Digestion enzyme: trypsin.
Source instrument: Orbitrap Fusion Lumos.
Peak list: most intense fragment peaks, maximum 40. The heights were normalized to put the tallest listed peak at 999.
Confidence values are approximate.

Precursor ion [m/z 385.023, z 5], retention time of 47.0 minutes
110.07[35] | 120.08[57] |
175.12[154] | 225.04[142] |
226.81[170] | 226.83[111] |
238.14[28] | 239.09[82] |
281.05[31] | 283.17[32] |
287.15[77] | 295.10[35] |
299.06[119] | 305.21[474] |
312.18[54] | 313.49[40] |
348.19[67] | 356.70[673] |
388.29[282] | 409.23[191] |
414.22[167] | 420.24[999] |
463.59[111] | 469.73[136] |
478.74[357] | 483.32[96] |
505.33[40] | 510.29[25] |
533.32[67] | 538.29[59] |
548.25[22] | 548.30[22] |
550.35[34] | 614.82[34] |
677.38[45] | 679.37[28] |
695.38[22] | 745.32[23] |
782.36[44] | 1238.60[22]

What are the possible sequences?
(+304.21)-DIK(+304.21)EDFRPHR
Match confidence: secure

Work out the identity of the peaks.
immonium H (110.07); immonium F (120.08); y1+ (175.12); y5+++ (238.14); y4++ (283.17); cleaved tag (305.21); y2+ (312.18); y5-NH3++ (348.19); y5++ (356.70); y3+ (409.23); y6++ (414.22); b1+ (420.24); y8+++ (463.59); y7-H2O++ (469.73); y7++ (478.74); b3++ (483.32); a2+ (505.33); b2+ (533.32); int FRPH (538.29); int EDFR (548.25); y4-NH3+ (548.30); int K(+304.21)ED (677.38); y5-NH3+ (695.38)

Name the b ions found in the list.
b1, b2 and b3.